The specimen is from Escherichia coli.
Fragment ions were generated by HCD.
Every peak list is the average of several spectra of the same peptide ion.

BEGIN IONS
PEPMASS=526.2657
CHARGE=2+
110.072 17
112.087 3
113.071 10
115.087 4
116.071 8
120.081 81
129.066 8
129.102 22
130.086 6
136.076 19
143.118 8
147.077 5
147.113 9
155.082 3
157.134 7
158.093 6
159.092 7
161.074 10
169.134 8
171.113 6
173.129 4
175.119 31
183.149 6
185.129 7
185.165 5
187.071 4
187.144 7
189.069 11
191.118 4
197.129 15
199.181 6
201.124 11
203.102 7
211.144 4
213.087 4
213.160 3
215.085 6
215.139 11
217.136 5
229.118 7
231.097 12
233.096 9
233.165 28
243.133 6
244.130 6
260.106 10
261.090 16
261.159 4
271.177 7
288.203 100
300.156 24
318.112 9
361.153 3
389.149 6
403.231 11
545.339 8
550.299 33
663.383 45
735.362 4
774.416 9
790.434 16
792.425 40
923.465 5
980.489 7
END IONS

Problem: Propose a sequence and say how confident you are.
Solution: AGMELFDLR
Reliability: near certain

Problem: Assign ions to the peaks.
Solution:
m/z 112.087: imm. R-17
m/z 120.081: imm. F
m/z 129.066: b2
m/z 158.093: y1-17
m/z 161.074: internal-GM-28
m/z 175.119: y1
m/z 189.069: internal-GM
m/z 201.124: internal-DL-28
m/z 215.139: internal-EL-28
m/z 229.118: internal-DL
m/z 233.096: internal-ME-28
m/z 233.165: internal-LF-28
m/z 243.133: internal-EL
m/z 260.106: b3
m/z 261.090: internal-ME
m/z 261.159: internal-LF
m/z 271.177: y2-17
m/z 288.203: y2
m/z 318.112: internal-GME
m/z 361.153: a4
m/z 389.149: b4
m/z 403.231: y3
m/z 550.299: y4
m/z 663.383: y5
m/z 774.416: y6-18
m/z 792.425: y6
m/z 923.465: y7
m/z 980.489: y8

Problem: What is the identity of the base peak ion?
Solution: m/z: 288.203 | Ion: y2 | Description: the last 2 residues (LR), charge 1+

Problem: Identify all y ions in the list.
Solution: y1, y2, y3, y4, y5, y6, y7 and y8.